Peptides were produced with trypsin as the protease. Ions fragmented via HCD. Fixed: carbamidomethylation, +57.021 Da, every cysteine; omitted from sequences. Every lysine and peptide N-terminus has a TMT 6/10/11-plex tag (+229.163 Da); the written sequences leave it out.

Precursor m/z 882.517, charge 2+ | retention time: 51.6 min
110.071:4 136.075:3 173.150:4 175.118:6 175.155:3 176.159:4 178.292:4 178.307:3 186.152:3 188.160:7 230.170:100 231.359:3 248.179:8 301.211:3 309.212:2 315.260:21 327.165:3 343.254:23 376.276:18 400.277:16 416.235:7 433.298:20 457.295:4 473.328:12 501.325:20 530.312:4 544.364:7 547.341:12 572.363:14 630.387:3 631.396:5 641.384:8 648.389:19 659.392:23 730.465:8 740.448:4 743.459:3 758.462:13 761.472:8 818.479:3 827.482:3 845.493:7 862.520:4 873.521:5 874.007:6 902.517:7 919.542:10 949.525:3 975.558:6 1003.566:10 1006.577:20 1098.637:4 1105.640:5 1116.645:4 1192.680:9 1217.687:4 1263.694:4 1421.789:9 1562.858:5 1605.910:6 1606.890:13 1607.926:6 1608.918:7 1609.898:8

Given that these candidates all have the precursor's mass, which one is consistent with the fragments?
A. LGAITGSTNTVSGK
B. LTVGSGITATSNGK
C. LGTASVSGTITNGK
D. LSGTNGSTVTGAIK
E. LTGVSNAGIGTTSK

C

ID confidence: 0.99
Peak labels: y1+ at 376.276 | y2+ at 433.298 | y3+ at 547.341 | y4+ at 648.389 | y5+ at 761.472 | y6+ at 862.520 | y7+ at 919.542 | y8+ at 1006.577 | y9+ at 1105.640 | y10+ at 1192.680 | y13+ at 1421.789 | b1+ at 343.254 | b2+ at 400.277 | b3+ at 501.325 | b4+ at 572.363 | b5+ at 659.392 | b6+ at 758.462 | b7+ at 845.493 | b8+ at 902.517 | b9+ at 1003.566 | b10+ at 1116.645 | b11+ at 1217.687 | y3-NH3+ at 530.312 | y5-H2O+ at 743.459 | b5-H2O+ at 641.384 | b6-H2O+ at 740.448 | b7-H2O+ at 827.482 | b10-H2O+ at 1098.637 | a1+ at 315.260 | a3+ at 473.328 | a4+ at 544.364 | a5+ at 631.396 | a6+ at 730.465 | parent-H2O++ at 873.521 | parent-NH3++ at 874.007 | tag ion at 230.170